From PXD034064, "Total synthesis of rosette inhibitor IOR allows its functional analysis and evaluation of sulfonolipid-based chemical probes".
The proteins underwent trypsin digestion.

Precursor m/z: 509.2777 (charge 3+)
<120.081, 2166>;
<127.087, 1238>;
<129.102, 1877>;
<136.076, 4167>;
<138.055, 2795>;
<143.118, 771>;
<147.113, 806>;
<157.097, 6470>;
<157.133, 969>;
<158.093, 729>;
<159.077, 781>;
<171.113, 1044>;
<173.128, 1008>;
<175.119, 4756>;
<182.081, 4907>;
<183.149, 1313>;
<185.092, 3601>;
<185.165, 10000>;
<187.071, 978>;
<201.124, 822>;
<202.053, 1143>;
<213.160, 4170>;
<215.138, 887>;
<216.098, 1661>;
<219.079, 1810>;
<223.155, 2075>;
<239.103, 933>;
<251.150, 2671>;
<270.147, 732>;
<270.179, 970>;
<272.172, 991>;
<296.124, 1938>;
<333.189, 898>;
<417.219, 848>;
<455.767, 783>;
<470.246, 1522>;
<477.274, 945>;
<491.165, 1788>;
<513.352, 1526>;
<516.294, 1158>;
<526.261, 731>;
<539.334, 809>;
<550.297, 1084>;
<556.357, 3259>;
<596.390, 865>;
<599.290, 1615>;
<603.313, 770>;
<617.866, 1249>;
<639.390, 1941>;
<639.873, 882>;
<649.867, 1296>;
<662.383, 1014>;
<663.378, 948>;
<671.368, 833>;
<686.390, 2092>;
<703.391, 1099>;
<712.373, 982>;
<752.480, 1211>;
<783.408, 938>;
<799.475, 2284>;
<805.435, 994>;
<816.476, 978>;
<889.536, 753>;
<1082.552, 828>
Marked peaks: y1 175.12; y4 556.36; y5 703.39; y6 816.48; y7++ 477.27; y11++ 671.37; b2 185.09; y1-NH3 158.09; y4-NH3 539.33; y5-CH4SO 639.39; y6-CH4SO 752.48; y7-CH4SO 889.54; a2 157.10
Best match: SPSSITHLM(ox)PK(carb)IR
Chance of being right: 85%
Modified residues: oxidation on M9 and carbamylation on K11
Calculated monoisotopic mass: 1524.8082 Da
Explained intensity: 25%
From protein: AP-4 complex subunit epsilon-1 C-terminal domain-containing protein (PTSG_12113, F2U7H5)
Protein's organism: Salpingoeca rosetta
Neutral mass: 1524.811 Da